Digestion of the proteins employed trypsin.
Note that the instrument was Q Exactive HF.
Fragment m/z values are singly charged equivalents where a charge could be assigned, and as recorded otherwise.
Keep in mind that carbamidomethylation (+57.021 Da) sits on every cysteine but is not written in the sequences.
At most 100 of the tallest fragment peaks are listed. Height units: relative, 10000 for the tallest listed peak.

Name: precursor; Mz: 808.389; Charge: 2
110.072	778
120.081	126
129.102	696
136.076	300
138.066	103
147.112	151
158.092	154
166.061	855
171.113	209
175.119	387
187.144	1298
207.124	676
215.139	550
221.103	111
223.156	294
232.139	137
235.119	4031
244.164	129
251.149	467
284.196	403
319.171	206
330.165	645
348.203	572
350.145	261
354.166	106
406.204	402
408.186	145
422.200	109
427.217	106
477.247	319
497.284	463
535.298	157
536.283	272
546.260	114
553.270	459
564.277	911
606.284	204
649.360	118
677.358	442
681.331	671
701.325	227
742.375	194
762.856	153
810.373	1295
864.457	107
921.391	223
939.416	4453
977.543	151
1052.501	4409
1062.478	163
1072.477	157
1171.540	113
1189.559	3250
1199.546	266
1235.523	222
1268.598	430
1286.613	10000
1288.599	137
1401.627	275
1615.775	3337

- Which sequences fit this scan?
  TLDPHIEEQFSSGR
Match confidence: 0.99

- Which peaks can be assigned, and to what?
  [(175.12, "y1"), (232.14, "y2"), (319.17, "y3"), (406.20, "y4"), (553.27, "y5"), (681.33, "y6"), (810.37, "y7"), (939.42, "y8"), (1052.50, "y9"), (1189.56, "y10"), (1286.61, "y11"), (1401.63, "y12"), (701.33, "y12^2+"), (215.14, "b2"), (330.17, "b3"), (427.22, "b4"), (564.28, "b5"), (677.36, "b6"), (158.09, "y1-NH3"), (1171.54, "y10-H2O"), (1268.60, "y11-H2O"), (546.26, "b5-H2O"), (187.14, "a2"), (536.28, "a5"), (1615.78, "parent"), (207.12, "int(PH-CO)"), (223.16, "int(HI-CO)"), (235.12, "int(PH)"), (251.15, "int(HI)"), (348.20, "int(PHI)"), (350.15, "int(DPH)"), (477.25, "int(PHIE)"), (606.28, "int(PHIEE)"), (110.07, "H immonium"), (120.08, "F immonium")]

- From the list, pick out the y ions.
  y1, y2, y3, y4, y5, y6, y7, y8, y9, y10, y11 and y12.

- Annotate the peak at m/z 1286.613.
  What appears at m/z 1286.613 is y11, namely the last 11 residues (PHIEEQFSSGR), charge 1+.

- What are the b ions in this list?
  b2, b3, b4, b5 and b6.